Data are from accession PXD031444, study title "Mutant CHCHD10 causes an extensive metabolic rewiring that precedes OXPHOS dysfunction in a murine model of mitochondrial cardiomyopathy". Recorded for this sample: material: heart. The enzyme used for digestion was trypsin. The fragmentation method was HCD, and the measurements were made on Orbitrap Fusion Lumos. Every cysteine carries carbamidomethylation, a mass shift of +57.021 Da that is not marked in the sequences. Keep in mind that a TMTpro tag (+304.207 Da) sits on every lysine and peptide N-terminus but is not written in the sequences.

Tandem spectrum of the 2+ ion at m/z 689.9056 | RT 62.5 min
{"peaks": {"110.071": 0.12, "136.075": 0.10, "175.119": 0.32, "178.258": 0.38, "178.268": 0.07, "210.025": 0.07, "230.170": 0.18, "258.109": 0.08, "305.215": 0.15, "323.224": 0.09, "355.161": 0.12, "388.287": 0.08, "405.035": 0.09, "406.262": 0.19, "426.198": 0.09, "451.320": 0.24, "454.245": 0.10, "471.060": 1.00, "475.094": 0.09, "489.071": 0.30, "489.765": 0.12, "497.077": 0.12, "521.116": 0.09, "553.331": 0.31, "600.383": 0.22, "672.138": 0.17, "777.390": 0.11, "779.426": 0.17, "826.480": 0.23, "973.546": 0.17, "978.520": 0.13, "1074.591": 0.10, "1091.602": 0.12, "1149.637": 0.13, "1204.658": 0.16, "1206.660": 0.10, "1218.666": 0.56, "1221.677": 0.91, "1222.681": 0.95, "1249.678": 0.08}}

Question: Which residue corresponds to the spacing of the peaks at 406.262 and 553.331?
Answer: Here the gap is 147.069, a match for phenylalanine (F) with its residue mass of 147.068.

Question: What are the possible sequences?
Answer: TFPEQALLR
Estimated probability: 0.99

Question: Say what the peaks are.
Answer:
- y1+, 175.119
- cleaved tag, 305.215
- internal PEQ, 355.161
- b1+, 406.262
- internal PEQA, 426.198
- b2+, 553.331
- y5+, 600.383
- b4+, 779.426
- y7+, 826.480
- y8+, 973.546
- b6+, 978.520
- b7+, 1091.602

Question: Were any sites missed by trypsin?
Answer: None present.